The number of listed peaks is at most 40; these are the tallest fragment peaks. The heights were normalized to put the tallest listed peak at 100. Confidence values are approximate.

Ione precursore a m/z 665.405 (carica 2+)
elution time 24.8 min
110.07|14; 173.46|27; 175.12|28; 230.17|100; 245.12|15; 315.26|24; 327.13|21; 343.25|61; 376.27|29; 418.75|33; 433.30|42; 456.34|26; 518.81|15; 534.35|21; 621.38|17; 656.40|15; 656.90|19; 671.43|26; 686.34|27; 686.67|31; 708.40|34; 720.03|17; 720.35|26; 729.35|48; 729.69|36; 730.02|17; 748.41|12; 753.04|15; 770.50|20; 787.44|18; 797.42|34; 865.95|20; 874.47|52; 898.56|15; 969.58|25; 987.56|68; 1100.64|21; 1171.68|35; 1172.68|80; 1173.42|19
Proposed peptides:
- (tmt)-LLSGAVAGAVSR, 0.99
Formula: C55[13C]4H105N16[15N]O17 | Explained intensity: 43% | Protein's organism: Arabidopsis thaliana | Observed mass: 1328.795 Da | Order not shown by the fragments: G4-A5, A7-G8, V10-S11
Assignments: y1 (175.12); tag ion (230.17); y2-NH3 (245.12); a1 (315.26); b1 (343.25); b2 (456.34); precursor-H2O++ (656.40); precursor-NH3++ (656.90); b5 (671.43); b6 (770.50); y9 (787.44); y10 (874.47); b8 (898.56); b9 (969.58); y11 (987.56)

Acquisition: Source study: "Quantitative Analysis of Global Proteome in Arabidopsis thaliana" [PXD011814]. The sample originates from Arabidopsis thaliana. Proteolysis: trypsin. The mass spectrometer used was Q Exactive, with HCD as the fragmentation method.